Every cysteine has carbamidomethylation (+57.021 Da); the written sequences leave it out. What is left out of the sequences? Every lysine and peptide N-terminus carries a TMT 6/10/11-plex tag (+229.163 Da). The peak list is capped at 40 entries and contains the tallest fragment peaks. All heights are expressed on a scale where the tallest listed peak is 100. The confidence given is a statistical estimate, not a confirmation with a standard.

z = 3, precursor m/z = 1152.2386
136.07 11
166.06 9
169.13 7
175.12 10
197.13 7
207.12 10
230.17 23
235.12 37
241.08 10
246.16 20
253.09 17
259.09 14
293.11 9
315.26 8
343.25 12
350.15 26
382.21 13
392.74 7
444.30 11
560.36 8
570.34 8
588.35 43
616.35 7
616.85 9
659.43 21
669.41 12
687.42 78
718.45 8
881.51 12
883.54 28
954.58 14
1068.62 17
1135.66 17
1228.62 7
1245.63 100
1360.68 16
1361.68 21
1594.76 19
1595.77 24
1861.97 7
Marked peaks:
y1 +R 175.12
y2 +A 246.16
y11 1245.63
y14 +PHD 1594.76
b1 +L 343.25
b2 +T 444.30
b4 +GS 588.35
b5 +V 687.42
b7 +PV 883.54
b8 +A 954.58
b9 +N 1068.62
b4-H2O 570.34
b5-H2O 669.41
a1 315.26
a4 560.36
a5 659.43
internal VP-CO 169.13
internal VP 197.13
internal PH-CO 207.12
internal PH 235.12
internal EE-H2O 241.08
internal HD 253.09
internal EE 259.09
internal YE 293.11
internal PHD 350.15
internal PVAN 382.21
imm Y 136.07
tag ion 230.17
y14 iso1 1595.77
Top candidate: LTGSVPVANYEEEELPHDPSEETLTIEAR
Posterior probability: 90%
Calculated mass: 3453.6990 Da
Precursor error: -1.5 ppm
Share of listed intensity explained: 84%
Cleavages seen: 11 of 28
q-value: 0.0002
From protein: Selenoprotein N (Selenon, D3Z2R5)
Position in protein: 99-127
Species: Mus musculus
Precursor neutral mass: 3453.694 Da

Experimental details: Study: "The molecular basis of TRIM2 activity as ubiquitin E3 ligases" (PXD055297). The study covers Homo sapiens and Mus musculus. Sample conditions: method: TMT isobaric labelling, high pH reversed-phase fractionation, nanoLC-MS/MS DDA; fraction: fraction 7. Protease: trypsin. Fragmentation mode: HCD.